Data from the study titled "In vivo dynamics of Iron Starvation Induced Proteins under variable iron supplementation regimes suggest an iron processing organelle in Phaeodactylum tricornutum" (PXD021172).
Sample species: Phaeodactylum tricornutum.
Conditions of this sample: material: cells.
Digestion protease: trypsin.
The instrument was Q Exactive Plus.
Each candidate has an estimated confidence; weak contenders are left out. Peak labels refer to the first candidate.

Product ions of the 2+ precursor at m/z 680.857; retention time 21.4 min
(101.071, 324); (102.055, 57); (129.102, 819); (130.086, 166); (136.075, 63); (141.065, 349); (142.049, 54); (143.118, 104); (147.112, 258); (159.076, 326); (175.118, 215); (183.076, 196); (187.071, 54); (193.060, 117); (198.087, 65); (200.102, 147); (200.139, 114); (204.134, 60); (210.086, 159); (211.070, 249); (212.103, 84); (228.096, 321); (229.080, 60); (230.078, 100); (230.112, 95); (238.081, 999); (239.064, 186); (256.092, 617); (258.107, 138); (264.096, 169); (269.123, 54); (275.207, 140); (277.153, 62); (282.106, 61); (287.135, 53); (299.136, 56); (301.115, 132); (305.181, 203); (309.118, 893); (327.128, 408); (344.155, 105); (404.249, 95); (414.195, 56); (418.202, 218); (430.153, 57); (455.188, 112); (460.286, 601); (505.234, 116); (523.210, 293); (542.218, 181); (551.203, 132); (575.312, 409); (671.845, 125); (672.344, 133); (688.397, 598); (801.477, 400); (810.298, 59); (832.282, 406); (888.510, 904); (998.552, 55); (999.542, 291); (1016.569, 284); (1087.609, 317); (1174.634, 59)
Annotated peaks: 101.071 = imm(Q), 102.055 = imm(E), 129.102 = y1-H2O, 130.086 = y1-NH3, 147.112 = y1, 159.076 = a1, 187.071 = b1, 200.102 = internal-AQ, 200.139 = internal-AK, 230.078 = internal-DGG, 256.092 = b2-H2O, 269.123 = internal-SAQ-H2O, 275.207 = y2, 287.135 = internal-SAQ, 301.115 = internal-DGGA, 327.128 = b3-H2O, 455.188 = b4-H2O, 460.286 = y5, 542.218 = b5-H2O, 575.312 = y6, 671.845 = precursor-H2O^2, 672.344 = precursor-NH3^2, 688.397 = y7, 801.477 = y8, 888.510 = y9, 998.552 = y10-H2O, 999.542 = y10-NH3, 1016.569 = y10, 1087.609 = y11, 1174.634 = y12
Candidate peptides:
1. (cam)-ESAQSIIDGGAKK: weak, 60%
2. E(cam)SAQSIIDGGAKK: very weak, 25%
Too few site-determining ions to place the modification firmly.
Protein: Glyceraldehyde-3-phosphate dehydrogenase (GapC1, Q9M7R4); Protein positions: 144-156; Species: Phaeodactylum tricornutum; Observed mass: 1359.699 Da